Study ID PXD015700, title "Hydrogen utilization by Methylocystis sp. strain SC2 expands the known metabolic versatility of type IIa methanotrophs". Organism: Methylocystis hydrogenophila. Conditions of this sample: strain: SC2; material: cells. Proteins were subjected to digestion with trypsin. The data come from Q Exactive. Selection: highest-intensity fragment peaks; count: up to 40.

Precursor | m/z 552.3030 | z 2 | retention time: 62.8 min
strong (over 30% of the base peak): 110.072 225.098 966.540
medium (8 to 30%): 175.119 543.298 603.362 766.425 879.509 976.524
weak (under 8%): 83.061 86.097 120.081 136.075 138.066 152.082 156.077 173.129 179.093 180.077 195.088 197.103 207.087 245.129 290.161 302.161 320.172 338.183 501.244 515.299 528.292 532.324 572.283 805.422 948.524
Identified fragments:
| m/z | ion |
|---|---|
| 86.097 | imm L/I |
| 110.072 | imm H |
| 120.081 | imm F |
| 136.075 | imm Y |
| 175.119 | y(1) |
| 197.103 | a(2) |
| 207.087 | b(2)-H2O |
| 225.098 | b(2) |
| 245.129 | internal PF |
| 320.172 | b(3)-H2O |
| 338.183 | b(3) |
| 501.244 | b(4) |
| 515.299 | y(4)-NH3 |
| 532.324 | y(4) |
| 543.298 | parent-H2O++ |
| 572.283 | b(5) |
| 603.362 | y(5) |
| 766.425 | y(6) |
| 879.509 | y(7) |
| 948.524 | y(8)-H2O |
| 966.540 | y(8) |
Possible identities:
* HSIYAPFLR (prob. 99%)
PTMs: none | Monoisotopic mass: 1102.5924 Da | Order not fixed by the main ion series: P6-L8